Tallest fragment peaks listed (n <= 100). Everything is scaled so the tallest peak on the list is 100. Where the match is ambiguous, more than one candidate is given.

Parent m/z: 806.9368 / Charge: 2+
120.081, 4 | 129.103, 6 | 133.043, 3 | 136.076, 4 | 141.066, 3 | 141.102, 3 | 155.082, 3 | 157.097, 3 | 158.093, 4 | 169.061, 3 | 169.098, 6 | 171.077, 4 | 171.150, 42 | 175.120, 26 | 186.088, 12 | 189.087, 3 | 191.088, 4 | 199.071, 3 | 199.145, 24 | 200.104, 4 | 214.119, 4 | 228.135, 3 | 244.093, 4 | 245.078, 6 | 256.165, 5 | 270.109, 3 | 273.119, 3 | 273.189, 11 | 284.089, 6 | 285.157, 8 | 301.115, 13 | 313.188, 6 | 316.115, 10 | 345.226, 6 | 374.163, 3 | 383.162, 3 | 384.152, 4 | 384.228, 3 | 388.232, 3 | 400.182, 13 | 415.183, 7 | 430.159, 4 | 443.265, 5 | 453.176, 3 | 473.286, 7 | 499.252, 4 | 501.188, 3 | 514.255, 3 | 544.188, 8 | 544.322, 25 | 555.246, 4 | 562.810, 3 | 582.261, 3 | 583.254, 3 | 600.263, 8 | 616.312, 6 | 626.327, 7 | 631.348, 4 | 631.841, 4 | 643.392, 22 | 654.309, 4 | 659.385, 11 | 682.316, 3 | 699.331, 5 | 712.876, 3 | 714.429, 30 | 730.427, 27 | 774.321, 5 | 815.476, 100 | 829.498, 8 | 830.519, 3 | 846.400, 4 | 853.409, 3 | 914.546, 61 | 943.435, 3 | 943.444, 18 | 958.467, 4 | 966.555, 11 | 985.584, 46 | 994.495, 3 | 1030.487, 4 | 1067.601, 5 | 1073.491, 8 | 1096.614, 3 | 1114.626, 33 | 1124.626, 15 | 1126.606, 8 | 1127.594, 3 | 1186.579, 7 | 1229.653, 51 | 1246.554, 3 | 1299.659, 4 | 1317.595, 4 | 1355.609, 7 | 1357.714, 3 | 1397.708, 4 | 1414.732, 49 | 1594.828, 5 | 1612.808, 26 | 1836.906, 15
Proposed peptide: VVGQDEAVTAVAQAVR (prob. 0.99)
Modified residues: none
Elemental formula: C68H117N21O24
Calculated monoisotopic mass: 1611.8580 Da
Mass error: +0.6 ppm
Order not fixed by the main ion series: A14-V15
Peak labels:
  129.103 internal VG-CO
  157.097 internal VG
  158.093 y1-NH3
  171.150 a2
  175.120 y1
  186.088 internal GQ
  199.145 b2
  200.104 internal AQ
  244.093 internal QD
  245.078 internal DE
  256.165 b3
  285.157 internal VGQ
  301.115 internal GQD
  316.115 internal DEA
  345.226 y3
  384.228 b4
  400.182 internal VGQD
  415.183 internal DEAV
  430.159 internal GQDE
  473.286 y4
  499.252 b5
  544.322 y5
  643.392 y6
  699.331 b7
  714.429 y7
  815.476 y8
  914.546 y9
  985.584 y10
  1096.614 y11-H2O
  1114.626 y11
  1229.653 y12
  1357.714 y13
  1397.708 y14-NH3
  1414.732 y14

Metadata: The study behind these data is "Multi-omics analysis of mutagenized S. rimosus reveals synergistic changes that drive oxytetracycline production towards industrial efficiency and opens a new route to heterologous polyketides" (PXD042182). organism=Streptomyces rimosus subsp. rimosus. Sample conditions: material: cells. Digestion protease: trypsin. The experiment used Q Exactive HF as its mass spectrometer. Where isotope peaks gave a fragment's charge, it was converted to its singly charged m/z.